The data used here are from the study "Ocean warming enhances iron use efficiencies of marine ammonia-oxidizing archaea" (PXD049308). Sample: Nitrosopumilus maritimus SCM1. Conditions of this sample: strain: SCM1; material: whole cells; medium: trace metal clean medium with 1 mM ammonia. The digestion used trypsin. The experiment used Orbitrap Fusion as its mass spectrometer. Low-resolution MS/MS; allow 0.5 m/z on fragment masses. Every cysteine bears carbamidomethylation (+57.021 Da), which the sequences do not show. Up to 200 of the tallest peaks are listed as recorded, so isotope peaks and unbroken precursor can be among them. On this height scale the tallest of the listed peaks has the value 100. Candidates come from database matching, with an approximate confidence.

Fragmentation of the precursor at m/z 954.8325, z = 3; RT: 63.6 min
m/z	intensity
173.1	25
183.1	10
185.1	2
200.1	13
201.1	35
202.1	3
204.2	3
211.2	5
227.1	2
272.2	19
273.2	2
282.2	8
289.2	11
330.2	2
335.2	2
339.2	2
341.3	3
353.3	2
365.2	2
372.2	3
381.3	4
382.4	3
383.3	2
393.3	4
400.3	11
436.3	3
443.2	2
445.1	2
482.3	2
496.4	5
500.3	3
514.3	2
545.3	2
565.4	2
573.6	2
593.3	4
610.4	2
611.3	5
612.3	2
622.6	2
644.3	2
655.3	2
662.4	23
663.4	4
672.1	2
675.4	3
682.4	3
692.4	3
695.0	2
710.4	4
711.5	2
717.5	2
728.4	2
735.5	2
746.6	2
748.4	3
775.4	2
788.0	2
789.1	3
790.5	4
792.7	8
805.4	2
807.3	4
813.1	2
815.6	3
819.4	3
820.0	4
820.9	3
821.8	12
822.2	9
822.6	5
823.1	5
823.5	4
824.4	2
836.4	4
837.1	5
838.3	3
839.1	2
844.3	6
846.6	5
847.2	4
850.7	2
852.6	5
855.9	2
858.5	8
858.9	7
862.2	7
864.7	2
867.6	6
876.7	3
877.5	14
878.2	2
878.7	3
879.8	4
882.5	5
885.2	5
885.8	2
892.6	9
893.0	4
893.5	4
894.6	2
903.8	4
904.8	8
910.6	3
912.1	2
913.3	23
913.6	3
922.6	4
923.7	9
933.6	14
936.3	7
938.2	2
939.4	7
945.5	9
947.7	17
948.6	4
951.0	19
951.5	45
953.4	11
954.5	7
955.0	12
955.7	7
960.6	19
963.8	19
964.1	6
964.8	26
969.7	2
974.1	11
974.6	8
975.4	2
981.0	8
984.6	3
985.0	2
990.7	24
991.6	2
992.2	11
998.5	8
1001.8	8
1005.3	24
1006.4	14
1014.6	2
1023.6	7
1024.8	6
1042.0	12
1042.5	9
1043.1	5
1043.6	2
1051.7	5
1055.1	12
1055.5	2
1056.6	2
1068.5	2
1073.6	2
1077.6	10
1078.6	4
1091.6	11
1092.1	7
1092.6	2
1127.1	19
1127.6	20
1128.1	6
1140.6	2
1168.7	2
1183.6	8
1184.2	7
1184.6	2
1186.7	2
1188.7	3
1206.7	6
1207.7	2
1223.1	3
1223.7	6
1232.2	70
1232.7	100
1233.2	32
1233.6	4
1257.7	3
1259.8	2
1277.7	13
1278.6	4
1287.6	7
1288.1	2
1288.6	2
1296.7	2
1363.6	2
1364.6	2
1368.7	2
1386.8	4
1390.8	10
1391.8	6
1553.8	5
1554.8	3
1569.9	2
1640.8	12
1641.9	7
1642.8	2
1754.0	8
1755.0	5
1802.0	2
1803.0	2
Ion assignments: 204.2: y2, 335.2: y3, 436.3: y4, 662.4: y6, 790.5: y7, 990.7: y9, 1077.6: y10, 1206.7: y11, 1277.7: y12, 1390.8: y13, 1553.8: y14, 1640.8: y15, 1754.0: y16, 1042.0: y19++, 1127.1: y21++, 1232.2: y23++, 821.8: y23+++, 201.1: b2, 272.2: b3, 400.3: b4, 610.4: b6, 1188.7: y11-H2O, 183.1: b2-H2O, 173.1: a2, 1091.6: y20++ or b11-H2O, 991.6: y9 isotope, 1078.6: y10 isotope, 1207.7: y11 isotope, 1278.6: y12 isotope, 1391.8: y13 isotope, 1554.8: y14 isotope, 1641.9: y15 isotope, 1755.0: y16 isotope
Suggested sequence: SLAQPIAVDDVISYLAESLSKPETMGK
Conf.: 99%
Calculated mass: 2861.4732 Da | Backbone bonds with an ion: 18 of 26 | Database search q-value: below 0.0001 | From protein: NAD-dependent epimerase/dehydratase (Nmar_0977, A9A3E1) | Neutral mass: 2861.476 Da | Order not fixed by the main ion series: S1-L2, P5-I6, A7-V8, D9-V11, L19-S20, P22-E23, G26-K27